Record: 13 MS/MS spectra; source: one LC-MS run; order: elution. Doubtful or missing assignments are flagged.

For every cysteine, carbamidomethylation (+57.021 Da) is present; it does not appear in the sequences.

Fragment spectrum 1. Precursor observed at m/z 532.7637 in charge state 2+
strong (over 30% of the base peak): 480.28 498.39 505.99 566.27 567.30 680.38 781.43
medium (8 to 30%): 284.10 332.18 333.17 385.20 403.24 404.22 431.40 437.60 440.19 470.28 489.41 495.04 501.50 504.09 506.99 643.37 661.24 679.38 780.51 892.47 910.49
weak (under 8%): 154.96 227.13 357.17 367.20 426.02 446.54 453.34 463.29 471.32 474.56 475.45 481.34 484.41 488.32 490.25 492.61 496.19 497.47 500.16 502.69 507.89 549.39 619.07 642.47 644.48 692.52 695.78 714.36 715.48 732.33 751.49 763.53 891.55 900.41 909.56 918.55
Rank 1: GPETLYAGQ(+0.98)K
Confidence: confident
Mods: deamidation on Q9
Chemical formula: C47H73N11O17
Precursor mass error: -5.4 ppm
Explained intensity: 51%
Bonds covered: 7 of 9
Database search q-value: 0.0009
Neutral mass: 1063.513 Da
Peaks accounted for:
567.30: y5
781.43: y7
680.38: y6
498.39: b5
480.28: b5-H2O
910.49: y8
404.22: y4
284.10: b3
892.47: y8-H2O
643.37: b6-H2O
661.24: b6
333.17: y3
470.28: a5
385.20: b4
732.33: b7
714.36: b7-H2O
154.96: b2
367.20: b4-H2O
918.55: b9
644.48: b6-H2O 13C
357.17: a4
481.34: b5-H2O 13C
900.41: b9-H2O

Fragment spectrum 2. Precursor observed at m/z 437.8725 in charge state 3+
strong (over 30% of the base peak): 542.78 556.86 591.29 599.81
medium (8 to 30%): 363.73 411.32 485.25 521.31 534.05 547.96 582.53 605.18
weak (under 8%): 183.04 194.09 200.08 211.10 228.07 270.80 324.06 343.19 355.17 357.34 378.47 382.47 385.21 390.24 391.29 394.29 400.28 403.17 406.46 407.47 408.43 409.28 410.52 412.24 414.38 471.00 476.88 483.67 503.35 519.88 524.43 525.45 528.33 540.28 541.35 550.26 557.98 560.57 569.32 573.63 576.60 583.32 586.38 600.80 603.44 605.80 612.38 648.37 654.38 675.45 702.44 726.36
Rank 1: LNDNEWHT(+27.99)VR
Confidence: fairly confident
Mods: formylation on T8
Chemical formula: C56H82N18O19
Precursor mass error: -3.6 ppm
Explained intensity: 50%
Bonds covered: 6 of 9
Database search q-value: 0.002
Neutral mass: 1310.596 Da
Peaks accounted for:
542.78: y8^2
599.81: y9^2
363.73: y5^2
485.25: y7^2
534.05: y8-H2O^2 or y8-NH3^2
540.28: y4
403.17: y3
228.07: b2
200.08: a2
385.21: y3-H2O
726.36: y5
586.38: b5
343.19: b3
211.10: b2-NH3
541.35: y4 13C

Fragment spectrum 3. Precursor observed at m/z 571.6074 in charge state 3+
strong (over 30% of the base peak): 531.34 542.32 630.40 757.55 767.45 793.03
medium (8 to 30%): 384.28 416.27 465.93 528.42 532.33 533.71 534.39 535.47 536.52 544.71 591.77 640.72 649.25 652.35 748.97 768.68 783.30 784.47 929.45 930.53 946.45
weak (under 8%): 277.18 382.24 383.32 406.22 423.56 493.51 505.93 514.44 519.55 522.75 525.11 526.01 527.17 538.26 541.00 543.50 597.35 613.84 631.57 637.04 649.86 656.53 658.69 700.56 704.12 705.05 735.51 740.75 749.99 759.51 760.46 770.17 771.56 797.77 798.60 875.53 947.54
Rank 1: KANDGE(-18.01)WYHVDIQR
Confidence: tentative
Not ruled out: KAND(-18.01)GEWYHVDIQR (tentative)
The fragments leave the site open.
Neutral mass: 1711.800 Da
Peaks accounted for, taking the likeliest candidate:
793.03: y13^2
630.40: y5
757.55: y12^2
531.34: y4
767.45: y6
542.32: b9^2
416.27: y3
384.28: y6^2
946.45: b8
649.25: b11^2
783.30: b7
591.77: b10^2
930.53: y7
465.93: y7^2
533.71: b9-NH3^2 or b9-H2O^2
532.33: y4 13C
929.45: b8-NH3
631.57: y5 13C
597.35: b6
947.54: b8 13C

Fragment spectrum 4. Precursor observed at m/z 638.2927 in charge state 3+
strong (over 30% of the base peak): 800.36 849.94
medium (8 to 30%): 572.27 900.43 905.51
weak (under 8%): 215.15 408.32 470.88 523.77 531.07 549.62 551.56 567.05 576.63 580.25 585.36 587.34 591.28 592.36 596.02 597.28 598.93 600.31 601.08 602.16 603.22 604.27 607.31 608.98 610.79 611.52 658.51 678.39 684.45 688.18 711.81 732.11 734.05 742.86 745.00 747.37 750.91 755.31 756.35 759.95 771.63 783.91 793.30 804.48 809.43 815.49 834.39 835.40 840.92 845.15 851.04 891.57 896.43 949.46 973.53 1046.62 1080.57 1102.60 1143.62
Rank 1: LTVDD(-18.01)DVAEGTMVGDHTR
Confidence: tentative
Not ruled out: LTVDDD(-18.01)VAEGTMVGDHTR (tentative)
The fragments leave the site open.
Neutral mass: 1911.856 Da
Peaks accounted for, taking the likeliest candidate:
849.94: y16^2
800.36: y15^2
900.43: y17^2
742.86: y14^2
840.92: y16-H2O^2
585.36: y5
587.34: y11^2

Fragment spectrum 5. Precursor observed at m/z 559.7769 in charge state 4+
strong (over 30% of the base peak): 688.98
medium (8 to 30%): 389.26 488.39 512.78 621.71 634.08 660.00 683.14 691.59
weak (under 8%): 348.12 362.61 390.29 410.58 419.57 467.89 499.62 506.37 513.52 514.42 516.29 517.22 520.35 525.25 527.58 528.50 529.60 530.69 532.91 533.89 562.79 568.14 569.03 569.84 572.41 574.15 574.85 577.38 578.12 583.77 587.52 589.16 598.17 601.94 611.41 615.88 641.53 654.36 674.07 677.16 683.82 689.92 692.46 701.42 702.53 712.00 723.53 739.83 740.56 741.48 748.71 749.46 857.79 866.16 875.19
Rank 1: GNSDRPLNDNQ(+0.98)WHNVVITR
Confidence: doubtful
Not ruled out: GNSDRPLN(+0.98)DNQWHNVVITR (doubtful); GNSDRPLNDN(+0.98)QWHNVVITR (doubtful); GN(+0.98)SDRPLNDNQWHNVVITR (doubtful)
The fragments leave the site open.
Neutral mass: 2235.078 Da
Peaks accounted for, taking the likeliest candidate:
688.98: y17^3
683.14: y11-H2O^2 or y17-H2O^3
512.78: b13^3 or y8^2
389.26: y3
621.71: y15^3
488.39: y4
577.38: y9^2
587.52: y5
701.42: y6
390.29: y3 13C

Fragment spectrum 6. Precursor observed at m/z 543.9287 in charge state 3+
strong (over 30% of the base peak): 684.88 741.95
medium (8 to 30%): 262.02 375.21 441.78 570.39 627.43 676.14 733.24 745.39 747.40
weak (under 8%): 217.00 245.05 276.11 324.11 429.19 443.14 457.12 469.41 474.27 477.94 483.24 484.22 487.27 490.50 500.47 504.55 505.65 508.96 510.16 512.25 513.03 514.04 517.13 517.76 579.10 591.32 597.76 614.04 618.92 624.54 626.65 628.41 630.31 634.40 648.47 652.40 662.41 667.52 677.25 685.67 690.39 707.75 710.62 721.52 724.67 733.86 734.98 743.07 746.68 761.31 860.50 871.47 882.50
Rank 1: FNDNAWHDVK(+27.99)VTR
Confidence: leaning
Neutral mass: 1628.764 Da
Peaks accounted for:
684.88: y11^2
741.95: y12^2
627.43: y10^2
441.78: y7^2
733.24: y12-NH3^2 or y12-H2O^2
570.39: y9^2
745.39: y6
375.21: y3
676.14: y11-H2O^2 or y11-NH3^2
262.02: b2
630.31: y5
882.50: y7
276.11: y2
245.05: b2-NH3
443.14: b7^2

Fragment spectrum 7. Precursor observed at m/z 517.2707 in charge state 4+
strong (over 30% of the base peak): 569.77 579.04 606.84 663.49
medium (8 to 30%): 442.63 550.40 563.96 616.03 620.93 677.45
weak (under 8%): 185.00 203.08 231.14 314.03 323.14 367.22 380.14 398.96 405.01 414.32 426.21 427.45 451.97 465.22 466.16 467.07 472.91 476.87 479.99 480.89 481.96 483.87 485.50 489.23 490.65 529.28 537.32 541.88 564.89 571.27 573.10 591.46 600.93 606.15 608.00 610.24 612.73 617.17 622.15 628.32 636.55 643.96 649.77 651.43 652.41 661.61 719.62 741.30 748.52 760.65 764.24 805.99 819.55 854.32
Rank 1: (+27.99)-TTEPNGLILFTHGKPQER
Confidence: tentative
Not ruled out: T(+27.99)TEPNGLILFTHGKPQER (doubtful); TT(+27.99)EPNGLILFTHGKPQER (doubtful)
The fragments leave the site open.
Neutral mass: 2065.054 Da
Peaks accounted for, taking the likeliest candidate:
569.77: y15^3
606.84: y10^2
663.49: y11^2
550.40: y9^2
442.63: y11^3
748.52: y13^2
529.28: y4
610.24: b6-H2O
741.30: b7
231.14: b2
628.32: b6

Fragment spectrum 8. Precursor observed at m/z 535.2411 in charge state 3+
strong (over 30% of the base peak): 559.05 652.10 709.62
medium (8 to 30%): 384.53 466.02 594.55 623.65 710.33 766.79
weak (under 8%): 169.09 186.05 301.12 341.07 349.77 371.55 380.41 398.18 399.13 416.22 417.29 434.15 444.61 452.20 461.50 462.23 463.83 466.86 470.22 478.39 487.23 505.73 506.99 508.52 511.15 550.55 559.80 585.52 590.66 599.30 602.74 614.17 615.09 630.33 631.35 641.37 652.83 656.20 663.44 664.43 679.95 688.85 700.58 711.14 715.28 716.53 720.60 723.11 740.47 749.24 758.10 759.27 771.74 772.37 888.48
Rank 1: ANDGEWYHVDIQ(+0.98)R
Confidence: leaning
Neutral mass: 1602.701 Da
Peaks accounted for:
709.62: y11^2
652.10: y10^2
559.05: y8^2
466.02: y7^2
766.79: y12^2
623.65: y9^2
384.53: y6^2
594.55: b10^2
186.05: b2
301.12: b3

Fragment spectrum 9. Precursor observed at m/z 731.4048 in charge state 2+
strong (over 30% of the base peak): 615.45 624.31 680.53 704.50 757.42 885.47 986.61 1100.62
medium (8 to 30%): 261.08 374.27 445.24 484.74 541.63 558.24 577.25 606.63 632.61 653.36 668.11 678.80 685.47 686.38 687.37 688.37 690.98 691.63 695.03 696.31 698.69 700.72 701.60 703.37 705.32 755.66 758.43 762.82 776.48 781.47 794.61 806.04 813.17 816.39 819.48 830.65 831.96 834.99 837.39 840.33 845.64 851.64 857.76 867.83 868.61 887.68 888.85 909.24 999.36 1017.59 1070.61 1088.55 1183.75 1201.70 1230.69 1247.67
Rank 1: TIFNTQAQIAIGGK
Confidence: confident
Mods: none
Chemical formula: C65H108N18O20
Precursor mass error: -2.5 ppm
Explained intensity: 51%
Bonds covered: 10 of 13
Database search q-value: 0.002
Neutral mass: 1460.795 Da
Peaks accounted for:
615.45: y12-H2O^2
624.31: y12^2
757.42: y8
885.47: y9
986.61: y10
1100.62: y11
1247.67: y12
558.24: y6
686.38: y7
261.08: y3
445.24: y5
1201.70: b11
705.32: b6
776.48: b7
1017.59: b9
1070.61: b10-H2O
1088.55: b10
758.43: y8 13C
1230.69: a12 or y12-NH3
374.27: y4
577.25: b5

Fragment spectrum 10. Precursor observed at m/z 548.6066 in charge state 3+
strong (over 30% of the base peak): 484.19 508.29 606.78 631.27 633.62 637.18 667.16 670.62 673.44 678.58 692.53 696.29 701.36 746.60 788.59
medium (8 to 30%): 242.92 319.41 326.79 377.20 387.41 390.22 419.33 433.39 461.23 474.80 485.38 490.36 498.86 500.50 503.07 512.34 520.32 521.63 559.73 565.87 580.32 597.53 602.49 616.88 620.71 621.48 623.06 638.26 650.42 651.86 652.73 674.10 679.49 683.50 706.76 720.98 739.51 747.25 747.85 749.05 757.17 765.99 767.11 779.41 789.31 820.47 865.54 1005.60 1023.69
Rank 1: LE(-18.01)FHNIETGIMTEK
Confidence: tentative
Not ruled out: LEFHNIE(-18.01)TGIMTEK (doubtful)
The fragments leave the site open.
Neutral mass: 1642.798 Da
Peaks accounted for, taking the likeliest candidate:
678.58: y6
484.19: b8^2
637.18: y11^2
508.29: y4
779.41: y7
390.22: y7^2
433.39: b7^2
765.99: y13^2
865.54: b7
621.48: y5
679.49: y6 13C
512.34: b9^2
1023.69: b9
377.20: y3

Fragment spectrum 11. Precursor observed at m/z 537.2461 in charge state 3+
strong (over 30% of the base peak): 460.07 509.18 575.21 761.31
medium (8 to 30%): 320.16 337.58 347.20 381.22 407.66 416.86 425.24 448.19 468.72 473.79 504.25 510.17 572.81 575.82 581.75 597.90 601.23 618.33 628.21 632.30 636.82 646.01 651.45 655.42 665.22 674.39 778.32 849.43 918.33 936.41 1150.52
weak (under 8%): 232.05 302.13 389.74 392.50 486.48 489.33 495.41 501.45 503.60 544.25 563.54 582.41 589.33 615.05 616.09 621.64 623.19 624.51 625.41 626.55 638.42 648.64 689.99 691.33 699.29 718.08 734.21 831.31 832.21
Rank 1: DGFQGCLASVDLN(+0.98)GR
Confidence: confident
Mods: deamidation on N13
Chemical formula: C66H104N20O25S
Precursor mass error: -2.3 ppm
Explained intensity: 66%
Bonds covered: 10 of 14
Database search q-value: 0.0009
Neutral mass: 1608.716 Da
Peaks accounted for:
575.21: y5
509.18: b10-H2O^2
460.07: y4 or b9-H2O^2
761.31: y7
572.81: y11-H2O^2
347.20: y3
581.75: y11^2
849.43: b8
636.82: y12-H2O^2
778.32: b7
575.82: b11^2
1150.52: b11
416.86: y8^2
448.19: b4
936.41: b9
674.39: y6
468.72: b9^2
425.24: b8^2
632.30: b12^2
381.22: y7^2
665.22: b6
320.16: b3
646.01: y12^2
831.31: b8-H2O
689.99: b13^2
232.05: y2
544.25: y10-H2O^2
302.13: b3-H2O
389.74: b7^2

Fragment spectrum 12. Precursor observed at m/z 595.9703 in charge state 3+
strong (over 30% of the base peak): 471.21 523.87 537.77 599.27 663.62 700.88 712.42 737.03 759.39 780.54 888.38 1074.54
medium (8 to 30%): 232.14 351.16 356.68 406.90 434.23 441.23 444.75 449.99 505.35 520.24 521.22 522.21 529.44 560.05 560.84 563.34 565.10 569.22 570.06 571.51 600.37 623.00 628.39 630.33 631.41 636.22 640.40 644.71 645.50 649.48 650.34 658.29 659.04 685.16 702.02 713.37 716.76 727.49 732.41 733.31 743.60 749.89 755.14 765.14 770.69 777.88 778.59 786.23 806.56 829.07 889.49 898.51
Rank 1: YNRPVEEWLQE(-18.01)KGR
Confidence: fairly confident
Mods: dehydration on E11
Chemical formula: C80H120N24O23
Precursor mass error: -3.8 ppm
Explained intensity: 48%
Bonds covered: 11 of 13
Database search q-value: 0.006
Neutral mass: 1784.889 Da
Peaks accounted for:
537.77: b8^2
712.42: y6
471.21: y4
599.27: y5
888.38: b7
759.39: b6
1074.54: b8
444.75: b7^2
449.99: y7^2
755.14: y12^2
658.29: b10^2
806.56: b13^2
356.68: y6^2
898.51: y7
777.88: b12^2
649.48: b10-H2O^2
713.37: y6 13C
630.33: b5
889.49: b7 13C
600.37: y5 13C
628.39: y10^2
232.14: y2
434.23: b3

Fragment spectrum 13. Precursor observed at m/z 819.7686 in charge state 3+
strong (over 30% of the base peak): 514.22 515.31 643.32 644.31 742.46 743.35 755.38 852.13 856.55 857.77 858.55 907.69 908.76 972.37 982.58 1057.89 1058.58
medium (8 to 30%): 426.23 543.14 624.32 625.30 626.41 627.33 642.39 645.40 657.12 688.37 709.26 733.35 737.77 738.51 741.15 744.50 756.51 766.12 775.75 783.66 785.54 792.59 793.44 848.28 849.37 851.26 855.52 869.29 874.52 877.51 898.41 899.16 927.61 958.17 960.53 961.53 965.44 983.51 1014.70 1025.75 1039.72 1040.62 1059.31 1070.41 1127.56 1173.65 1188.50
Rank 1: DGAVSLVINLGSGAFEAIVEPVN(+0.98)GK
Confidence: fairly confident
Mods: deamidation on N23
Chemical formula: C109H177N27O37
Precursor mass error: +1.7 ppm
Explained intensity: 50%
Bonds covered: 12 of 24
Neutral mass: 2456.284 Da
Peaks accounted for:
907.69: b19^2
743.35: y7
644.31: y6
515.31: y5
982.58: b10
972.37: b20^2
1057.89: y21^2
857.77: b18^2
852.13: y17^2
856.55: y8
755.38: b8
958.17: y19^2
642.39: b7
983.51: b10 13C
927.61: y9
1127.56: b23^2
738.51: y15^2
766.12: b16^2
756.51: b8 13C
624.32: b7-H2O
1014.70: y20^2
645.40: y6 13C
792.59: b17-H2O^2
744.50: y7 13C

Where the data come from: The study's record names Mus musculus and Rattus norvegicus. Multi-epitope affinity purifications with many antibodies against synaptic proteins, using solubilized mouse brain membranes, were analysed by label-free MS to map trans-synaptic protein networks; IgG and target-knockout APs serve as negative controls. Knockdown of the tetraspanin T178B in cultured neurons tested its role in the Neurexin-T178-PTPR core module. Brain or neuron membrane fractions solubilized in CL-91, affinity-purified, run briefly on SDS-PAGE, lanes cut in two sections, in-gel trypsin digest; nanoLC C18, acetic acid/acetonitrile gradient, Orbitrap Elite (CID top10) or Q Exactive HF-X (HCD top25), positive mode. Proteins were subjected to digestion with trypsin. Precursors were fragmented using CID. Fragment masses are of low resolution, good to about 0.5 m/z.